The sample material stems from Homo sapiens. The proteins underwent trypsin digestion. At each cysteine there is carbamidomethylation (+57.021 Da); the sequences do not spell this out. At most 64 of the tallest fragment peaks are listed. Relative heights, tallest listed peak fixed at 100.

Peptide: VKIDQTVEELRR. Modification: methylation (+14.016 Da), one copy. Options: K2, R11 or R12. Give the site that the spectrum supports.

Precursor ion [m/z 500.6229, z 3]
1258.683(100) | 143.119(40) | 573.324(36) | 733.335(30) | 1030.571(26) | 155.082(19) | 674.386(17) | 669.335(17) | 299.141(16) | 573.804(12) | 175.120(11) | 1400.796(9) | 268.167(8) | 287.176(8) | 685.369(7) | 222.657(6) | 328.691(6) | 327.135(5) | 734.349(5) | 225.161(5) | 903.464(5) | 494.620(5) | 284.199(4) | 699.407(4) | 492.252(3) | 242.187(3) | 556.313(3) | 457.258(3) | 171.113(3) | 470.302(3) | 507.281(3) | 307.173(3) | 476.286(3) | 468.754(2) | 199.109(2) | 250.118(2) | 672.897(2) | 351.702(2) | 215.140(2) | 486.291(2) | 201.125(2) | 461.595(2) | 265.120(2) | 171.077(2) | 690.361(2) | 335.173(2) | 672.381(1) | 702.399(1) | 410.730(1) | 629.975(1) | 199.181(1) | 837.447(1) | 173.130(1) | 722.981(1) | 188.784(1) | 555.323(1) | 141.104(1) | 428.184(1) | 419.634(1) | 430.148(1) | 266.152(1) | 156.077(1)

Looking at y4^2 at 287.176, y8 at 1030.571 and y10 at 1258.683, the match is with K2, not with R11. y1 at 175.120, y8 at 1030.571 and y10 at 1258.683 can be matched with the modification on K2, but not with it on R12. The residue carrying it is K2: VK(+14.02)IDQTVEELRR.

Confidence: highly likely
Ion assignments: 173.130 internal TV-28 | 175.120 y1 | 201.125 internal TV | 222.657 y3^2 | 225.161 b2-17 | 242.187 b2 | 287.176 y4^2 | 351.702 y5^2 | 470.302 b4 | 494.620 precursor-18^3 | 507.281 y8-17^2 | 685.369 y5-17 | 699.407 b6 | 702.399 y5 | 1030.571 y8 | 1258.683 y10 | 1400.796 y11